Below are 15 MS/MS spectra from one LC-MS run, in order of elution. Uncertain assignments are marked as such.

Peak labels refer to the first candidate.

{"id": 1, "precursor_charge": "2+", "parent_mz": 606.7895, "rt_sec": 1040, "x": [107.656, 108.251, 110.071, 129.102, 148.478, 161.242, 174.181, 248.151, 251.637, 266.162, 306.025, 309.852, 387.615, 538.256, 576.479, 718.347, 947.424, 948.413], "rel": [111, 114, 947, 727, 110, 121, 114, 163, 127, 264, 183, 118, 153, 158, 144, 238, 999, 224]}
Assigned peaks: 110.07 (immonium H); 248.15 (b2-H2O); 266.16 (b2); 538.26 (y11++); 718.35 (y7); 947.42 (y10)
Potential peptides: {"HKGGDSSSGPQR": "90%"}
Mods: none
Intensity explained: 55%

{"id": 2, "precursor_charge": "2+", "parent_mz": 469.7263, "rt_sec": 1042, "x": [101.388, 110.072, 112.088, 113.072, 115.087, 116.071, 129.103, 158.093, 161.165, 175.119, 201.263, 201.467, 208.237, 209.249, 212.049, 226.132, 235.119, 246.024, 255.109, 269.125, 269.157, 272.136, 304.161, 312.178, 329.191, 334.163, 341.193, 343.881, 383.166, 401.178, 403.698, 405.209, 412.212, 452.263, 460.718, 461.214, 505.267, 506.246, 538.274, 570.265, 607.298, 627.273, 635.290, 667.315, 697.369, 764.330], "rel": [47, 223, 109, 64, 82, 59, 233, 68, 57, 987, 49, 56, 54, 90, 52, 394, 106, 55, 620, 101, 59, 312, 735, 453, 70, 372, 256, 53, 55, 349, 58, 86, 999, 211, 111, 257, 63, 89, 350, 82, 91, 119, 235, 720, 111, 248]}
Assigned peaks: 110.07 (immonium H); 112.09 (immonium R-NH3); 158.09 (y1-NH3); 175.12 (y1); 235.12 (int. PH); 255.11 (b2-NH3); 272.14 (b2); 304.16 (y2); 334.16 (y5++); 341.19 (a3); 403.70 (y6-NH3++); 412.21 (y6++); 460.72 (prec-H2O++); 461.21 (prec-NH3++); 506.25 (b4); 570.27 (y4); 607.30 (a5); 635.29 (b5); 667.32 (y5); 764.33 (b6)
Potential peptides: {"DRPHEER": "99%"}
Mods: none
Intensity explained: 66%

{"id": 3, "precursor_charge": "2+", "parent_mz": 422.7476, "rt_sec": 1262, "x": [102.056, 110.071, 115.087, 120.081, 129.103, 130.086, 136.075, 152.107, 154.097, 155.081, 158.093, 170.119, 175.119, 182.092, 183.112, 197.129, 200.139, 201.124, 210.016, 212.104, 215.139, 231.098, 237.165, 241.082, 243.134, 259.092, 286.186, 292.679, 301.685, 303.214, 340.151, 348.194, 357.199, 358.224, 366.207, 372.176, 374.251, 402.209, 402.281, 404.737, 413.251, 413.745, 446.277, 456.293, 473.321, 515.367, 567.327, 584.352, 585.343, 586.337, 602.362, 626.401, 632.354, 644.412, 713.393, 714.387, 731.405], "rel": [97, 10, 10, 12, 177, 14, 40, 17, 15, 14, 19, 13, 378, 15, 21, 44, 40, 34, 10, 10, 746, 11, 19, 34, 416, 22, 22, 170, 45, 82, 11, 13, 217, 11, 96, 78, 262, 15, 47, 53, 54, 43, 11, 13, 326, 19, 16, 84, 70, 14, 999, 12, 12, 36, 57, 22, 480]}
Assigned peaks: 102.06 (immonium E); 158.09 (y1-NH3); 175.12 (y1); 200.14 (int. AK); 215.14 (a2); 231.10 (int. EE-CO); 237.17 (y4++); 241.08 (int. EE-H2O); 243.13 (b2); 259.09 (int. EE); 286.19 (y2-NH3); 292.68 (y5-H2O++); 301.69 (y5++); 303.21 (y2); 357.20 (y6-H2O++); 366.21 (y6++); 372.18 (b3); 374.25 (y3); 413.75 (prec-H2O++); 456.29 (y4-NH3); 473.32 (y4); 584.35 (y5-H2O); 602.36 (y5); 713.39 (y6-H2O); 731.41 (y6)
Potential peptides: {"LEEVAKR": "99%"}
Mods: none
Intensity explained: 85%

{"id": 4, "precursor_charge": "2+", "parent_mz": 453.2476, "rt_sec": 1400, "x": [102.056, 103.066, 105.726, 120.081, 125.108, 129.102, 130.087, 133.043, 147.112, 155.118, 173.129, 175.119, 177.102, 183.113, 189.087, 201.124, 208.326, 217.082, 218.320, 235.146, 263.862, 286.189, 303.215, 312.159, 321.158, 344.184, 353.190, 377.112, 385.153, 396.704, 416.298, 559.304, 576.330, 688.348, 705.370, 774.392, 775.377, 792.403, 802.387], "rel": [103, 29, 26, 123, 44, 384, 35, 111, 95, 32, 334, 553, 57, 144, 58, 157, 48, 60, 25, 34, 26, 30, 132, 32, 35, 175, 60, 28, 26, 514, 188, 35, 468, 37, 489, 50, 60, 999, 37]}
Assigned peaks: 102.06 (immonium E); 133.04 (immonium C(cam)); 173.13 (a2); 175.12 (y1); 183.11 (b2-H2O); 189.09 (int. SE-CO); 201.12 (b2); 217.08 (int. SE); 286.19 (y2-NH3); 303.22 (y2); 312.16 (b3-H2O); 344.18 (y5-H2O++); 353.19 (y5++); 377.11 (int. SEC(+57.02)); 396.70 (y6++); 416.30 (y3); 559.30 (y4-NH3); 576.33 (y4); 688.35 (y5-NH3); 705.37 (y5); 774.39 (y6-H2O); 775.38 (y6-NH3); 792.40 (y6)
Potential peptides: {"LSEC(+57.02)LKR": "99%"}
Mods: carbamidomethylation on C4
Intensity explained: 82%

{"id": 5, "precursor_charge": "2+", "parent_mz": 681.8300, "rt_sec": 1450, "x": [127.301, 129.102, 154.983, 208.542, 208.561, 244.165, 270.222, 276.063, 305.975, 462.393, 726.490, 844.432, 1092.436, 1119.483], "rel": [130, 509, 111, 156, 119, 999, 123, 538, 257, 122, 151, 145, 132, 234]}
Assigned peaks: 129.10 (y1-H2O); 244.17 (y2); 276.06 (b2); 726.49 (y6); 1119.48 (b9)
Potential peptides: {"C(+57.02)DMDDKRVVPK": "90%"}
Mods: carbamidomethylation on C1
Intensity explained: 65%

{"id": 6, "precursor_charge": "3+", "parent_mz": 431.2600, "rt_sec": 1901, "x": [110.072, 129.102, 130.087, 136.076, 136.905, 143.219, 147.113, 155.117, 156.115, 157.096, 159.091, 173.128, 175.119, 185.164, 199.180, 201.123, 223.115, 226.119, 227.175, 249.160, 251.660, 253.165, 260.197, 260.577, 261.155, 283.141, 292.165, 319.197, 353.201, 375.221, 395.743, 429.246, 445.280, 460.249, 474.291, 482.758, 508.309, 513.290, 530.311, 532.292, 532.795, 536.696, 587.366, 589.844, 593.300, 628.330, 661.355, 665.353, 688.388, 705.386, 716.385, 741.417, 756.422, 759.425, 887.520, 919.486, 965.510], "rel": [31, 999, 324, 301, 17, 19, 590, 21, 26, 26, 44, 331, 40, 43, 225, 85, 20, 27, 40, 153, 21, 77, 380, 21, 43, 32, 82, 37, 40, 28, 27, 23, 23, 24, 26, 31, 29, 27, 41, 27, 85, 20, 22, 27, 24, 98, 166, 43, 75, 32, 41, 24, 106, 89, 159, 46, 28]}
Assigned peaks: 129.10 (y1-H2O); 130.09 (y1-NH3); 136.08 (immonium Y); 147.11 (y1); 249.16 (a2); 260.20 (y2); 292.17 (int. YK); 353.20 (b6++); 375.22 (y3); 429.25 (int. KKGD); 474.29 (y4); 508.31 (y9++); 587.37 (y5); 589.84 (y10++); 705.39 (b6); 741.42 (y7-H2O); 759.43 (y7); 887.52 (y8)
Potential peptides: {"IYKKGDIVDIK": "99%"}
Mods: none
Intensity explained: 61%

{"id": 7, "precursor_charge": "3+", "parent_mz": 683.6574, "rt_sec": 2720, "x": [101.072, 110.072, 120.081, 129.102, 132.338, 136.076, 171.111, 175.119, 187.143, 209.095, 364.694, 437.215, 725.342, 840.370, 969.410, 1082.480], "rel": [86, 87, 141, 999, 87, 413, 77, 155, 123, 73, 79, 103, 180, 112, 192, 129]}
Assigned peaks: 120.08 (immonium F); 136.08 (immonium Y); 175.12 (y1); 437.22 (y3); 725.34 (y5); 840.37 (y6); 969.41 (y7)
Potential peptides: {"ADKSTLSTYLEDC(+57.02)KFDR": "90%"}
Mods: carbamidomethylation on C13
Intensity explained: 43%

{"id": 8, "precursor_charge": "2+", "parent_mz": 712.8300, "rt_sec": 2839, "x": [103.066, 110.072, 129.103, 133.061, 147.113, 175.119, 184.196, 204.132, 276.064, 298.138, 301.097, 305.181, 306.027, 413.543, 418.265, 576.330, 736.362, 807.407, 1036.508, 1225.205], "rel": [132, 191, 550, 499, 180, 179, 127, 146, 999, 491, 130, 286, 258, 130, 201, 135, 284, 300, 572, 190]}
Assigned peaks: 129.10 (y1-H2O); 147.11 (y1); 204.13 (y2); 276.06 (b2); 305.18 (y3); 418.27 (y4); 576.33 (y6); 736.36 (y7); 807.41 (y8); 1036.51 (y10)
Potential peptides: {"DC(+57.02)LTQAC(+57.02)SALTGK": "99%"}
Mods: carbamidomethylation on C2 and carbamidomethylation on C7
Intensity explained: 61%

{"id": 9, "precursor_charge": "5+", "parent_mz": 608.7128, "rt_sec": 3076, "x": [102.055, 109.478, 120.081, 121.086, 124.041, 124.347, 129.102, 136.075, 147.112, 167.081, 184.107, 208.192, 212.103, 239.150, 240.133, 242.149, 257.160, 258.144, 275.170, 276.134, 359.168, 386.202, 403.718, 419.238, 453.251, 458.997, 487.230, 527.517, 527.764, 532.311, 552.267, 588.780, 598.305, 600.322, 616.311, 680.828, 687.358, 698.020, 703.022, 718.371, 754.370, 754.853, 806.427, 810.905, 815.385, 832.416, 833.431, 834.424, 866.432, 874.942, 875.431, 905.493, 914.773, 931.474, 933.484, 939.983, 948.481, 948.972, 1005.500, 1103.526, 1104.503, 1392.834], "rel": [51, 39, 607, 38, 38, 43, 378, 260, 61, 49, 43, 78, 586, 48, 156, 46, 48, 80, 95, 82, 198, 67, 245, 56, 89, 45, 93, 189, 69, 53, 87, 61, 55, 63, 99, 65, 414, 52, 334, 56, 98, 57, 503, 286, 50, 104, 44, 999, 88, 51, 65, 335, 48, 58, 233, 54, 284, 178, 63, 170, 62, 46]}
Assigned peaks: 102.06 (immonium E); 120.08 (immonium F); 121.09 (immonium F iso1); 129.10 (y1-H2O); 136.08 (immonium Y); 147.11 (y1); 184.11 (int. PN-CO); 212.10 (int. PN); 240.13 (y6+++); 242.15 (int. QL); 257.16 (y2-H2O); 258.14 (y2-NH3); 275.17 (y2); 276.13 (int. FQ); 359.17 (int. PNF); 386.20 (y3-H2O); 419.24 (b3); 487.23 (int. PNFQ); 532.31 (y4); 552.27 (y10++); 616.31 (y11++); 680.83 (y12++); 687.36 (b7); 703.02 (y18+++); 718.37 (y6); 754.37 (y13++); 806.43 (a8); 810.91 (y14++); 815.39 (y7-NH3); 832.42 (y7); 834.42 (b8); 866.43 (y15-NH3++); 874.94 (y15++); 905.49 (a9); 931.47 (y8); 933.48 (b9); 948.48 (y16++); 1005.50 (y17++); 1103.53 (y10)
Potential peptides: {"YVRPGGGFVPNFQLFEKGDVNGEKEQK": "99%"}
Mods: none
Intensity explained: 81%

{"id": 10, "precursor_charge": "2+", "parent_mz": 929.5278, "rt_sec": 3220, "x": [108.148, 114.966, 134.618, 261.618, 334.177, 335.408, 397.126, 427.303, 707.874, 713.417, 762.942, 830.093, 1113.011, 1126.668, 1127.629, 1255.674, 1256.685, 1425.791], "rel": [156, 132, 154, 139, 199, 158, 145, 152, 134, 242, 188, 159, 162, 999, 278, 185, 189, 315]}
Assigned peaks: 334.18 (b3); 713.42 (y13++); 762.94 (y14++); 1126.67 (y10); 1425.79 (y13)
Potential peptides: {"YGLVGLEPTKVALNVER": "60%"}

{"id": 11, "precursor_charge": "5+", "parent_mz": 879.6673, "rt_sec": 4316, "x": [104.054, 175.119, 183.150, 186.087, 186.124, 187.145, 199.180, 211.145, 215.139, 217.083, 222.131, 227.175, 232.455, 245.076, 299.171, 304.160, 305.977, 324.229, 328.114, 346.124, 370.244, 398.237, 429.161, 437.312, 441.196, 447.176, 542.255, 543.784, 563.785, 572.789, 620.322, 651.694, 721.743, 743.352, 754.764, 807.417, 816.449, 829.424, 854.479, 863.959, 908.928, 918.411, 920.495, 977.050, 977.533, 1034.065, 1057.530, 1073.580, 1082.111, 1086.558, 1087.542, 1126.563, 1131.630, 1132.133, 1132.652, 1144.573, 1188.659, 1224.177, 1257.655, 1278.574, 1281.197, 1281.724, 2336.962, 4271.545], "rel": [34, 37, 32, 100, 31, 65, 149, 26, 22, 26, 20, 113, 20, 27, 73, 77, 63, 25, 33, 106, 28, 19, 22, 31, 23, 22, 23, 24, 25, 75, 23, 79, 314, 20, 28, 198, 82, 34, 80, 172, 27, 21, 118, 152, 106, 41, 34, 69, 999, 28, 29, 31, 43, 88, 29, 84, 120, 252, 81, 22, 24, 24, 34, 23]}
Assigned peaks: 104.05 (immonium M); 175.12 (y1); 183.15 (int. PI-CO); 186.09 (int. AN); 187.15 (int. TI-CO); 199.18 (a2); 211.15 (int. PI); 215.14 (int. TI); 217.08 (int. ES); 227.18 (b2); 245.08 (int. DE); 299.17 (int. IAN); 304.16 (y2); 324.23 (int. PIL); 328.11 (int. TDE-H2O); 346.12 (int. TDE); 398.24 (int. IANV); 437.31 (int. PILI); 543.78 (y9++); 563.79 (b10-H2O++); 572.79 (b10++); 620.32 (b11-H2O++); 651.69 (y17+++); 721.74 (y19+++); 754.76 (y20+++); 807.42 (y14++); 816.45 (y22+++); 829.42 (b7); 863.96 (y15++); 908.93 (b16-H2O++); 920.50 (y16++); 977.05 (y17++); 1057.53 (b9); 1073.58 (y19-NH3++); 1082.11 (y19++); 1086.56 (y9); 1126.56 (b10-H2O); 1131.63 (y20++); 1132.13 (y20++ iso1); 1144.57 (b10); 1188.66 (y21++); 1224.18 (y22++); 1257.66 (b11)
Potential peptides: {"LLESKEELDSLMTDETIANVPILILGNKIDRPEAISEER": "90%"}
Mods: none
Intensity explained: 86%

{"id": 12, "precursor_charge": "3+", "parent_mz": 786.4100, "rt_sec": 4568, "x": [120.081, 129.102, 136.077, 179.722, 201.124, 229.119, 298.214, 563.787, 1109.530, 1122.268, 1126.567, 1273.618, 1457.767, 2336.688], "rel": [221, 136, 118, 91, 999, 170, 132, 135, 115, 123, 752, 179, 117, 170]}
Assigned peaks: 120.08 (immonium F); 129.10 (y1-H2O); 201.12 (a2); 229.12 (b2); 298.21 (int. AIL); 563.79 (y9++); 1109.53 (y9-NH3); 1126.57 (y9); 1457.77 (b14)
Potential peptides: {"DLSSAEAILALFPENFHQNLK": "60%"}

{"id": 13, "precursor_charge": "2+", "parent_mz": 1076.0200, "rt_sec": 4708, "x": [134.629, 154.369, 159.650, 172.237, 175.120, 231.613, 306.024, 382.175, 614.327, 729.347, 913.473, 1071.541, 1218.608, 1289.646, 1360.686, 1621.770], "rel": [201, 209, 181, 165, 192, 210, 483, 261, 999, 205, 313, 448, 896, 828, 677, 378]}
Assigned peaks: 175.12 (y1); 614.33 (y4); 729.35 (y5); 913.47 (y7); 1071.54 (y9); 1218.61 (y10); 1289.65 (y11); 1360.69 (y12)
Potential peptides: {"AGAIGC(+57.02)GGFAAFSAAIDYYLR": "90%"}
Mods: carbamidomethylation on C6
Intensity explained: 69%

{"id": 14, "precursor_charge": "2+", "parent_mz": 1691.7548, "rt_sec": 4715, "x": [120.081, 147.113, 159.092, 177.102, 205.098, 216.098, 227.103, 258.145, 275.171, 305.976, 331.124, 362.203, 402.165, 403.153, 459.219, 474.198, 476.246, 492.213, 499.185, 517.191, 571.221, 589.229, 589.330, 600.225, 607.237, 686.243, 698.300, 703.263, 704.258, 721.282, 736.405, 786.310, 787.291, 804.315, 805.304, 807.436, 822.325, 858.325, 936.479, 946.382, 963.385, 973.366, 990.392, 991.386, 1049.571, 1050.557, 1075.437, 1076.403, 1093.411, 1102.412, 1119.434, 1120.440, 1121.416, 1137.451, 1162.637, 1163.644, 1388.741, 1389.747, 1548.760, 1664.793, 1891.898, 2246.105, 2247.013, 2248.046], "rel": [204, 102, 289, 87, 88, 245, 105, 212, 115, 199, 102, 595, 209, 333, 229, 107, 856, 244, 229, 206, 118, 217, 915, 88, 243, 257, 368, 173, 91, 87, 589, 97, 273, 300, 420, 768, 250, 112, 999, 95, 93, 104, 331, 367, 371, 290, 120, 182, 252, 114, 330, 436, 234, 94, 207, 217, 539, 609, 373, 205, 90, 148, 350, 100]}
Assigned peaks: 120.08 (immonium F); 147.11 (y1); 159.09 (immonium W); 177.10 (a2); 205.10 (b2); 216.10 (int. NT); 227.10 (int. EP); 258.15 (y2-NH3); 275.17 (y2); 331.12 (int. DNT); 362.20 (y3); 402.17 (int. ADNT); 459.22 (y4-NH3); 474.20 (b5-H2O); 476.25 (y4); 492.21 (b5); 589.23 (b6-H2O); 589.33 (y5); 607.24 (b6); 698.30 (int. PEENLD); 703.26 (b7-H2O); 704.26 (b7-NH3); 721.28 (b7); 736.41 (y6); 804.32 (b8-H2O); 805.30 (b8-NH3); 807.44 (y7); 822.33 (b8); 936.48 (y8); 990.39 (b9-H2O); 991.39 (b9-NH3); 1049.57 (y9); 1119.43 (b10-H2O); 1120.44 (b10-H2O iso1); 1137.45 (b10); 1162.64 (y10); 1163.64 (y10 iso1); 1388.74 (y12); 1389.75 (y12 iso1); 1548.76 (y13)
Potential peptides: {"GFTDADNTWEPEENLDC(+57.02)PELIEAFLNSQK": "99%"}
Mods: carbamidomethylation on C17
Intensity explained: 75%

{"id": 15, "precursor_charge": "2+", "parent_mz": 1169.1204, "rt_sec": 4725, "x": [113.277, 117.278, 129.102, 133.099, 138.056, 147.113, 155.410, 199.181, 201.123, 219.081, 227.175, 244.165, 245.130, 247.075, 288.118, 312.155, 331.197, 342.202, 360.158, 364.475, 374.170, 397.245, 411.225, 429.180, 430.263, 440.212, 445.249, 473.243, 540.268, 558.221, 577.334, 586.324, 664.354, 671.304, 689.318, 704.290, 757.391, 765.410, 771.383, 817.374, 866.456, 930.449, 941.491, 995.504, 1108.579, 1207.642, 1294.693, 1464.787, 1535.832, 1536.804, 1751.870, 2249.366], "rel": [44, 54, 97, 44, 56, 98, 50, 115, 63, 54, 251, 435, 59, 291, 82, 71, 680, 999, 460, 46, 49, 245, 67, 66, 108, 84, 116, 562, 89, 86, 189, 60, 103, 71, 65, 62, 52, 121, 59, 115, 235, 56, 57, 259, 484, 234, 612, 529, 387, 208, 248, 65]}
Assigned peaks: 129.10 (y1-H2O); 147.11 (y1); 199.18 (a2); 201.12 (int. LS); 219.08 (int. DM-CO); 227.18 (b2); 244.17 (y2); 245.13 (int. ML); 247.08 (int. DM); 288.12 (int. SEA); 331.20 (y3); 342.20 (b3); 360.16 (int. IDM); 430.26 (y4); 445.25 (a4); 473.24 (b4); 577.33 (y5); 586.32 (b5); 664.35 (y6); 765.41 (y7); 866.46 (y8); 930.45 (b9); 995.50 (y9); 1108.58 (y10); 1207.64 (y11); 1294.69 (y12); 1464.79 (y14); 1535.83 (y15)
Potential peptides: {"LIDMLSEAGLSVIETTSFVSPK": "99%"}
Mods: none
Intensity explained: 79%

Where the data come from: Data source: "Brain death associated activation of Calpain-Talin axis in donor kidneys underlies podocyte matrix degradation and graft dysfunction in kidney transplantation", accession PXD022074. The sample derives from Homo sapiens. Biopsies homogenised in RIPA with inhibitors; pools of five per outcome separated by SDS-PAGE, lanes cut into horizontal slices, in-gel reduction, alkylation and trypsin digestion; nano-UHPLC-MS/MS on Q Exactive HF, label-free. Conditions of this sample: run type: fraction series; material: kidney cortex biopsy, pooled; fraction: gel slice 20. For digestion, trypsin was used. Source instrument: Q Exactive HF.